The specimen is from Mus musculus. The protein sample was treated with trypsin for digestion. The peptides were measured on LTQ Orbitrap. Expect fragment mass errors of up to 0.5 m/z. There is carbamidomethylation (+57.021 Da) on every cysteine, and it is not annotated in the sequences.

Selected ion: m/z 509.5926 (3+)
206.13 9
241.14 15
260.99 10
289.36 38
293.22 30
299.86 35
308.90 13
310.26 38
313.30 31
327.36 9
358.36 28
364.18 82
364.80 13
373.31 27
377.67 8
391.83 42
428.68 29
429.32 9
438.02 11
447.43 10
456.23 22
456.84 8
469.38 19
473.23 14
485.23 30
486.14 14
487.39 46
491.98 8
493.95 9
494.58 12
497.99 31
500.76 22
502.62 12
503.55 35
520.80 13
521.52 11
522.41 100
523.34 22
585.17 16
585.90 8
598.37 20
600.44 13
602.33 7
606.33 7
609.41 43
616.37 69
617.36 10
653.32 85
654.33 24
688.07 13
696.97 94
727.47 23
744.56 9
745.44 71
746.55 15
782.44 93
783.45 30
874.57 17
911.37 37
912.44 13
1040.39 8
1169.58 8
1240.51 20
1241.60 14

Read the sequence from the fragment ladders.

The precursor at m/z 509.5926 with charge 3+ has a neutral mass of 1525.756 Da.

Series: y; read from: C-terminus; start: water plus a proton (19.018):
y ion 358.36: +339.34 = an unread stretch
y ion 487.39: +129.03 = E
y ion 616.37: +128.98 = E
y ion 745.44: +129.07 = E
y ion 874.57: +129.13 = E
From the last y ion up to MH+: 652.19 = an unread stretch

b-ion ladder, read starting at the N-terminus, from a single proton (1.007):
b ion 310.26: +309.25 = an unread stretch
b ion 522.41: +212.15 = possibly D + P, or L/I + V
b ion 653.32: +130.91 = M
b ion 782.44: +129.12 = E
b ion 911.37: +128.93 = E
b ion 1040.39: +129.02 = E
b ion 1169.58: +129.19 = E
b ion 1240.51: +70.93 = A
MH+ less water exceeds the last b ion by 268.24, corresponding to possibly H + M

Combined: [gap 309.25][gap 212.15]MEEEEA[gap 268.24]. These steps give only the mass of each gap.

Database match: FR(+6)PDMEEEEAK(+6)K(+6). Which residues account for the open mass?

309.25 = FR(+6) (calculated 309.190)
212.15 = PD (calculated 212.080)
268.24 = K(+6)K(+6) (calculated 268.230)
Total: 1525.758 Da calculated, 1525.756 Da from the precursor.

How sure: very high
Peak annotations: 293.22 = b2-NH3, 308.90 = y5(2+), 310.26 = b2, 327.36 = b5(2+), 358.36 = y3, 373.31 = y6(2+), 391.83 = b6(2+), 438.02 = y7(2+), 447.43 = b7-H2O(2+), 456.23 = b7(2+), 469.38 = y4-H2O, 487.39 = y4, 503.55 = y8(2+), 520.80 = b8(2+), 522.41 = b4, 523.34 = b4 iso1, 585.17 = b9(2+), 598.37 = y5-H2O, 600.44 = y10-H2O(2+), 609.41 = y10(2+), 616.37 = y5, 617.36 = y5 iso1, 653.32 = b5, 654.33 = b5 iso1, 688.07 = b11(2+), 727.47 = y6-H2O, 745.44 = y6, 746.55 = y6 iso1, 782.44 = b6, 783.45 = b6 iso1, 874.57 = y7, 911.37 = b7, 912.44 = b7 iso1, 1040.39 = b8, 1169.58 = b9, 1240.51 = b10, 1241.60 = b10 iso1